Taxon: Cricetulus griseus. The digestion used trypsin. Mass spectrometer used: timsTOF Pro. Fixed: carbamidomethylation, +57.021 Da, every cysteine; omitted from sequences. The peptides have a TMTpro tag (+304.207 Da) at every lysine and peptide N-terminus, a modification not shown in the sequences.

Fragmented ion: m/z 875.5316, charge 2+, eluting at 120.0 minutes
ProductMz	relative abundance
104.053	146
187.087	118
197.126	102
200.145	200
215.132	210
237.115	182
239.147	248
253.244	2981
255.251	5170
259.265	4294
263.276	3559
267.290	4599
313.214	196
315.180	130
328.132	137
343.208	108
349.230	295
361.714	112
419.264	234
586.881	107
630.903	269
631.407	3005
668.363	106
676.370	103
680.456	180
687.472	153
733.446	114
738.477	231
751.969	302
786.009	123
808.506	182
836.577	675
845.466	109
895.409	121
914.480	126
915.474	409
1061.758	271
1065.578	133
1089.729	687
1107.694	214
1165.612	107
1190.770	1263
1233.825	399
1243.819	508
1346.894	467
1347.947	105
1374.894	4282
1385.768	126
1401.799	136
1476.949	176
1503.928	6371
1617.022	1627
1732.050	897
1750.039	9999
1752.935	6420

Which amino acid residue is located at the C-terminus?
Aspartate (D)

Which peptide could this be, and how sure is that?
KVPGVTAIELD
Posterior probability: 99%
Could also be: nothing close

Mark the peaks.
1503.928 b9, 1374.894 b8, 631.407 b7(2+), 1617.022 b10, 1190.770 b6, 1089.729 b5, 836.577 b2, 1346.894 a8, 914.480 y9, 586.881 b6-H2O(2+)

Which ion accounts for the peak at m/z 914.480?
The m/z 914.480 peak is y9, meaning the last 9 residues (PGVTAIELD), charge 1+.

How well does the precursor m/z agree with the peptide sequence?
Theoretical m/z = 875.5339, thus error = -2.7 ppm.